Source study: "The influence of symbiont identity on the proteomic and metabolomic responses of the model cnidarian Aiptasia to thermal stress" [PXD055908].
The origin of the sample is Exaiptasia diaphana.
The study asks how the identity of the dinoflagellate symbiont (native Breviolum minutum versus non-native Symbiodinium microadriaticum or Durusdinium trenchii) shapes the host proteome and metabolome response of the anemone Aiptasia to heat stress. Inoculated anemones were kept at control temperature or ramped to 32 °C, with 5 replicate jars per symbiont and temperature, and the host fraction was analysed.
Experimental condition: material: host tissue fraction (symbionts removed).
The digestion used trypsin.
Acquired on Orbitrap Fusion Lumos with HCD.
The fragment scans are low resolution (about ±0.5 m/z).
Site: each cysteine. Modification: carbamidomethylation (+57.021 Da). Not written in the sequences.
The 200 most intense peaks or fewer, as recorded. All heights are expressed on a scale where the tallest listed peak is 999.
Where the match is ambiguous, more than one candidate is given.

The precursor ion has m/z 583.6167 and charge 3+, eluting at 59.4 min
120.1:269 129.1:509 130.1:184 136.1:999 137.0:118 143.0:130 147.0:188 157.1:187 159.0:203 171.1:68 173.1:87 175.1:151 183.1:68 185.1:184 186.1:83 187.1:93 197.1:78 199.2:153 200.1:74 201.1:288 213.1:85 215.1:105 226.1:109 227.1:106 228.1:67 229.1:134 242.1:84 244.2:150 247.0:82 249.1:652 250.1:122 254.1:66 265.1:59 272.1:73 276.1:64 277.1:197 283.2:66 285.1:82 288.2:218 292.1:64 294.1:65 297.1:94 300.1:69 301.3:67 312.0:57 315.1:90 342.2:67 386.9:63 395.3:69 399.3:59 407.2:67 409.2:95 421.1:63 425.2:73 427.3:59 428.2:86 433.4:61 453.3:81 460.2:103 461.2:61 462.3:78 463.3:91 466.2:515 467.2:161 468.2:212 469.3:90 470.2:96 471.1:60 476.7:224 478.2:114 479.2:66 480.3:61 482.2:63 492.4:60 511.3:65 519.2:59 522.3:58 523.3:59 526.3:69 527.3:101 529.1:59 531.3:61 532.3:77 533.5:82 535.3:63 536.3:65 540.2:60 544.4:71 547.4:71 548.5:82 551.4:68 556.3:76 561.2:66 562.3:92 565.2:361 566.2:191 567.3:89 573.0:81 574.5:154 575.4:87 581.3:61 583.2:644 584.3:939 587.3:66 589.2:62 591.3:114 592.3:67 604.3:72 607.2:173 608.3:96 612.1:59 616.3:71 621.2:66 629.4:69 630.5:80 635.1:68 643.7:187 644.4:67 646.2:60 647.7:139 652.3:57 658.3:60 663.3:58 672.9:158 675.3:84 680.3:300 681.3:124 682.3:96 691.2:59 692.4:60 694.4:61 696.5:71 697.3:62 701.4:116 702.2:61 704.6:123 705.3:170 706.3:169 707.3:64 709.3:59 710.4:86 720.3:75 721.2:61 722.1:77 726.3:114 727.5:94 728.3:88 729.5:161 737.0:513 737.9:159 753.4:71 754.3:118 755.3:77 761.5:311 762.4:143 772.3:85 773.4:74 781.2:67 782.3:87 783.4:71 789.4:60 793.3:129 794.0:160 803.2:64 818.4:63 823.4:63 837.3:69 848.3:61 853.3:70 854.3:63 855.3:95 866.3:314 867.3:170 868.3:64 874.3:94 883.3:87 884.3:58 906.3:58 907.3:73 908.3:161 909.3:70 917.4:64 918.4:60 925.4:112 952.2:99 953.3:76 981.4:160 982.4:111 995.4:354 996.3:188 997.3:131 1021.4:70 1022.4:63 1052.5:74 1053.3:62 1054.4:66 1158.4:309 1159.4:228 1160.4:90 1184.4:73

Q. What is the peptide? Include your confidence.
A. YLADKYEWDVGYAR (confident)

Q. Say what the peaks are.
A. y1 175.1 | y3 409.2 | y4 466.2 | y5 565.2 | y6 680.3 | y7 866.3 | y8 995.4 | y9 1158.4 | y10^2+ 643.7 | y11^2+ 701.4 | y12^2+ 737.0 | y13^2+ 793.3 | b2 277.1 | b5 591.3 | b6 754.3 | b7 883.3 | b9 1184.4 | y1-H2O 157.1 | y2-NH3 229.1 | a2 249.1 | a6 726.3 | immonium Y 136.1 | immonium W 159.0 | y4 isotope 467.2 | y6 isotope 681.3 | y7 isotope 867.3 | b7 isotope 884.3 | y8 isotope 996.3 | y9 isotope 1159.4

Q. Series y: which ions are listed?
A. y1, y3, y4, y5, y6, y7, y8, y9, y10, y11, y12 and y13.